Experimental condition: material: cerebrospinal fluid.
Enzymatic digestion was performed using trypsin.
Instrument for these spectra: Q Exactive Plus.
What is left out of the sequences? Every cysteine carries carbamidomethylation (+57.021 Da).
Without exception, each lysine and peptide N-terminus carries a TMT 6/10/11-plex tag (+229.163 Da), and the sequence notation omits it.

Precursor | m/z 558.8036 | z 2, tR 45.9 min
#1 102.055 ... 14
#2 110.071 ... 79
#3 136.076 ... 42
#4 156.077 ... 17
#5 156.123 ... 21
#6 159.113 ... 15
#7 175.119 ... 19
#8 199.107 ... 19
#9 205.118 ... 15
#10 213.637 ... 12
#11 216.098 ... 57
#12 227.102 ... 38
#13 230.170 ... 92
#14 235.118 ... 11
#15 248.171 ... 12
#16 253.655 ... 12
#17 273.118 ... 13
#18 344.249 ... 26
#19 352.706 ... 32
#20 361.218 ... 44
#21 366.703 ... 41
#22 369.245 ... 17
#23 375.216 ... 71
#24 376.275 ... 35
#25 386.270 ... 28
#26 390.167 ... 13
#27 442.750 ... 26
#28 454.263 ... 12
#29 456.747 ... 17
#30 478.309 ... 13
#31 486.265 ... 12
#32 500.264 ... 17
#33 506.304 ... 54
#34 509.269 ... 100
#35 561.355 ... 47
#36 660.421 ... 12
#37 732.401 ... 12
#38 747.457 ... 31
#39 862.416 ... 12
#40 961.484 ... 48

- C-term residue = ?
  V = valine.

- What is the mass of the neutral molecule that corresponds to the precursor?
  It comes to 1115.593 Da, via (m/z − 1.00728) × 2.

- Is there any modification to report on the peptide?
  Negative.

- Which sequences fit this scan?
  RHPEYSV - very likely

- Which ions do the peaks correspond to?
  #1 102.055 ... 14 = imm E
#2 110.071 ... 79 = imm H
#3 136.076 ... 42 = imm Y
#4 156.077 ... 17 = ?
#5 156.123 ... 21 = ?
#6 159.113 ... 15 = ?
#7 175.119 ... 19 = ?
#8 199.107 ... 19 = ?
#9 205.118 ... 15 = y2
#10 213.637 ... 12 = ?
#11 216.098 ... 57 = ?
#12 227.102 ... 38 = ?
#13 230.170 ... 92 = cleaved tag
#14 235.118 ... 11 = ?
#15 248.171 ... 12 = ?
#16 253.655 ... 12 = ?
#17 273.118 ... 13 = ?
#18 344.249 ... 26 = ?
#19 352.706 ... 32 = ?
#20 361.218 ... 44 = ?
#21 366.703 ... 41 = b4-NH3 2+
#22 369.245 ... 17 = ?
#23 375.216 ... 71 = b4 2+
#24 376.275 ... 35 = ?
#25 386.270 ... 28 = b1
#26 390.167 ... 13 = internal PEY
#27 442.750 ... 26 = ?
#28 454.263 ... 12 = ?
#29 456.747 ... 17 = b5 2+
#30 478.309 ... 13 = ?
#31 486.265 ... 12 = ?
#32 500.264 ... 17 = b6 2+
#33 506.304 ... 54 = b2-NH3
#34 509.269 ... 100 = ?
#35 561.355 ... 47 = ?
#36 660.421 ... 12 = ?
#37 732.401 ... 12 = b4-NH3
#38 747.457 ... 31 = ?
#39 862.416 ... 12 = ?
#40 961.484 ... 48 = ?

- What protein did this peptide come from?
  Albumin (ALB, P49822), residues 361 to 367.